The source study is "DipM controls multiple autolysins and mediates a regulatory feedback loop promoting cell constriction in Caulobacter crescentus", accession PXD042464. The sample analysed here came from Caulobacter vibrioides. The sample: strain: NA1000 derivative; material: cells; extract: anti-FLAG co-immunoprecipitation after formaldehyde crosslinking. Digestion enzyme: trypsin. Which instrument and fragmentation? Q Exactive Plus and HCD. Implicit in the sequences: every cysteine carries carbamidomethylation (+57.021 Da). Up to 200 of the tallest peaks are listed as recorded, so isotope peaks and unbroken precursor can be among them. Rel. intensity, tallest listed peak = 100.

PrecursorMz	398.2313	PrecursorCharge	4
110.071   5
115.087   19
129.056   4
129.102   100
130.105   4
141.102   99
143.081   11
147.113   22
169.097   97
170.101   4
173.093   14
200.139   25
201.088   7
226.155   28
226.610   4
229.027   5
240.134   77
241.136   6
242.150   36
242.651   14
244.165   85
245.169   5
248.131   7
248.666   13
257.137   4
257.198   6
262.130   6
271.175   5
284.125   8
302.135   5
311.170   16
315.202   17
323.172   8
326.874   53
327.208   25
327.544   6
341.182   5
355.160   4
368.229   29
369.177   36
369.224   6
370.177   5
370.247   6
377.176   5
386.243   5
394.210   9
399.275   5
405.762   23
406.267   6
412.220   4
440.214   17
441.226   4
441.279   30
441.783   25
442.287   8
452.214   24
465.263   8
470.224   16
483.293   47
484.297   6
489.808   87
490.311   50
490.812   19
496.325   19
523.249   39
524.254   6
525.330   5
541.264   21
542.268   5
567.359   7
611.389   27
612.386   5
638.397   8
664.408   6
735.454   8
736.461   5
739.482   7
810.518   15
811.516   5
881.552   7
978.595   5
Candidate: APAAETAPAAKKPAAPK [near certain]
Calculated monoisotopic mass: 1588.8937 Da; Error: +1.5 ppm; Explained intensity: 90%; Backbone bonds with an ion: 15 of 16; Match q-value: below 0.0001; Precursor neutral mass: 1588.896 Da; Residues whose order the peaks leave open: A1-P2
Assignments:
int AA-CO	115.087
y1-H2O	129.102
y1-H2O+i	130.105
a2	141.102
int AA	143.081
y1	147.113
b2	169.097
b2+i	170.101
int TA	173.093
int AK	200.139
int AE	201.088
y2-H2O	226.155
b3	240.134
b3+i	241.136
y5(2+)	242.150
y5(2+)+i	242.651
y2	244.165
y2+i	245.169
int KK	257.198
int AAK	271.175
int AET-H2O	284.125
int AET	302.135
b4	311.170
y3	315.202
y10(3+)	326.874
y10(3+)+i	327.208
y10(3+)+2i	327.544
int TAPA	341.182
y4-H2O	368.229
int PAAE	369.177
int PAAE+i	370.177
y7(2+)	370.247
y4	386.243
y8(2+)	405.762
y8(2+)+i	406.267
a5	412.220
b5	440.214
y9(2+)	441.279
y9(2+)+i	441.783
y9(2+)+2i	442.287
int PAAET	470.224
y5	483.293
y5+i	484.297
y10(2+)	489.808
y10(2+)+i	490.311
y10(2+)+2i	490.812
int PAAKK	496.325
b6-H2O	523.249
b6-H2O+i	524.254
y11(2+)	525.330
b6	541.264
b6+i	542.268
y6	611.389
y6+i	612.386
y7	739.482
y8	810.518
y8+i	811.516
y9	881.552